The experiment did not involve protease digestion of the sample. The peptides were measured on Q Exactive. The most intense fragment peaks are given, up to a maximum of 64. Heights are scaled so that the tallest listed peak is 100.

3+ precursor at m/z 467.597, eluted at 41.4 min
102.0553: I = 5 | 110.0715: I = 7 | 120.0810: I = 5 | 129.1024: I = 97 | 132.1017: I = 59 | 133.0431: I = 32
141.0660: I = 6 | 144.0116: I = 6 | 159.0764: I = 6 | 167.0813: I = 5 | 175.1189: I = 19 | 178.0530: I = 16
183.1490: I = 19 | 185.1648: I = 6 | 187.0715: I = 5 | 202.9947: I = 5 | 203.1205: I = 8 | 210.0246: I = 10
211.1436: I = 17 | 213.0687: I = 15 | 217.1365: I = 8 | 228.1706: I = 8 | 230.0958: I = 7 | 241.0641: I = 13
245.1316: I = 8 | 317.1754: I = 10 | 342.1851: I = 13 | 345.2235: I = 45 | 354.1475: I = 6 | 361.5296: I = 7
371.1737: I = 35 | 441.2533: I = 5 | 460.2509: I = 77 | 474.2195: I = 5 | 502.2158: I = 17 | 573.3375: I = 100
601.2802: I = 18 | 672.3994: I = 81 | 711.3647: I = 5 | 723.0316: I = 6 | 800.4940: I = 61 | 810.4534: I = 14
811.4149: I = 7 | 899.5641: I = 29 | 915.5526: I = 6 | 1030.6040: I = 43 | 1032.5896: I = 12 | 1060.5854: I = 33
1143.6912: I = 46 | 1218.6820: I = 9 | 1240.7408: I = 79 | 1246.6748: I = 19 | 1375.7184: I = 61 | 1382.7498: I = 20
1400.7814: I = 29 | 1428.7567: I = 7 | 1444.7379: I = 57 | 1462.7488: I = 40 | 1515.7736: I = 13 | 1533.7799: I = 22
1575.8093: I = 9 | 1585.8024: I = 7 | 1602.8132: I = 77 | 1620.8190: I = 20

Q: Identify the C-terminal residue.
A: Arginine (R)

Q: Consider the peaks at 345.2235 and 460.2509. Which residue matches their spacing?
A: The distance between the peaks is 115.0274, which fits the residue mass of aspartate (D), 115.0269.

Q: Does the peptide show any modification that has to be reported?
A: Yes, this peptide has carbamidomethylation on C1.

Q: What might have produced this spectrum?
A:
1. C[Carbamidomethyl]PLMVKVLDAVR [very high, 99%]

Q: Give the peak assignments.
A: 133.0431 is a1, 159.0764 is int DA-CO, 175.1189 is y1, 183.1490 is int PL-CO, 187.0715 is int DA, 211.1436 is int PL, 217.1365 is int LM-CO, 228.1706 is int VK, 230.0958 is a2, 245.1316 is int LM, 342.1851 is int PLM, 345.2235 is y3, 371.1737 is b3, 441.2533 is int PLMV, 460.2509 is y4, 474.2195 is a4, 502.2158 is b4, 573.3375 is y5, 601.2802 is b5, 672.3994 is y6, 711.3647 is b6-H2O, 800.4940 is y7, 811.4149 is b7-NH3, 899.5641 is y8, 1030.6040 is y9, 1143.6912 is y10, 1240.7408 is y11